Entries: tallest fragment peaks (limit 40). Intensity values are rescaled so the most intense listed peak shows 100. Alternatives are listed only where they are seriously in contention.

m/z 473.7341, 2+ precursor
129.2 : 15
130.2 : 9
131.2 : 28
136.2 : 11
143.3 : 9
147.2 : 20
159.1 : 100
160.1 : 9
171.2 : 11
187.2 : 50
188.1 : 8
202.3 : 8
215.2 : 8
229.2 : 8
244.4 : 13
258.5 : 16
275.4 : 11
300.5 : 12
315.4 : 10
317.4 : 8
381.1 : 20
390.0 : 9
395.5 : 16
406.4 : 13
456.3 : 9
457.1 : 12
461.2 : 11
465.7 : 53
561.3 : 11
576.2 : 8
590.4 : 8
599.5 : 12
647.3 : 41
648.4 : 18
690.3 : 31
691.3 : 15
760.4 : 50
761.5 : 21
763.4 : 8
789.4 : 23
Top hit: EGAGGANDKK
Estimated confidence: 0.65
Alternative assignments: QQEEERK, probability 0.10
More than one sequence is compatible with the scan.
Identified fragments (best match): 129.2 y1-H2O; 147.2 y1; 159.1 a2; 187.2 b2; 275.4 y2; 315.4 b4; 381.1 y8++; 465.7 parent-NH3++; 760.4 y8; 761.5 y8 iso1

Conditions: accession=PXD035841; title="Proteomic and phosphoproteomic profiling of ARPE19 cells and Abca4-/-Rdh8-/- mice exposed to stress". Species in the dataset: Homo sapiens and Mus musculus. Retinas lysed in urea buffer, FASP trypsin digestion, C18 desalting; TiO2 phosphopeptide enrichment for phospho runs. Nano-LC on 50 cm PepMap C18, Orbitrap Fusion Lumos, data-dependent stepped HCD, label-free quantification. Conditions of this sample: genotype: Abca4-/-Rdh8-/- double knockout; material: retina. Proteolysis was carried out with trypsin. The mass spectrometer used was Orbitrap Fusion Lumos, with HCD as the fragmentation method. Fragments were measured at unit resolution, so match them within 0.5 m/z.